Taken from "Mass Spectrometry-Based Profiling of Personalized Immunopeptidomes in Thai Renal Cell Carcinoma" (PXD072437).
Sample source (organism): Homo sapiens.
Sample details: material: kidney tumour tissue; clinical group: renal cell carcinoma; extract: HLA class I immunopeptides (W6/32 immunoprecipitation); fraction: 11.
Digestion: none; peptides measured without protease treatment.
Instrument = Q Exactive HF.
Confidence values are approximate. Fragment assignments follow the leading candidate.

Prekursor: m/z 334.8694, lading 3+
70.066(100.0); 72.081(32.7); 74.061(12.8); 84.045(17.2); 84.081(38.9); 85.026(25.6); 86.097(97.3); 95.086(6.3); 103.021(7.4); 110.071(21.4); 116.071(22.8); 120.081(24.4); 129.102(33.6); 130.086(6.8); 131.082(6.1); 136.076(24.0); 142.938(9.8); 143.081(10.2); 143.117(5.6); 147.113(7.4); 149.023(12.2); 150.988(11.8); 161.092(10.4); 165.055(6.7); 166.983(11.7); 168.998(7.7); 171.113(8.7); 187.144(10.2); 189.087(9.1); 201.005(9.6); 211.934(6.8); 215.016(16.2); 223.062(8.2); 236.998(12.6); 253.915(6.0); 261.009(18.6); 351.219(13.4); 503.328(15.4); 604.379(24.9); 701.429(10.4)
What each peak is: imm. P 70.066; y1(2+) 74.061; imm. K-NH3 84.081; imm. L/I 86.097; y1-H2O 129.102; y1-NH3 130.086; y1 147.113; a2 161.092; b2 189.087; y6(2+) 351.219; y4 503.328; y5 604.379; y6 701.429
Sequence: STIPTSRLK (almost certain)
Modifications: none; Molecular formula: C43H79N13O14; Monoisotopic mass: 1001.5869 Da; Share of listed intensity explained: 51%; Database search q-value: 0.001; Species: Homo sapiens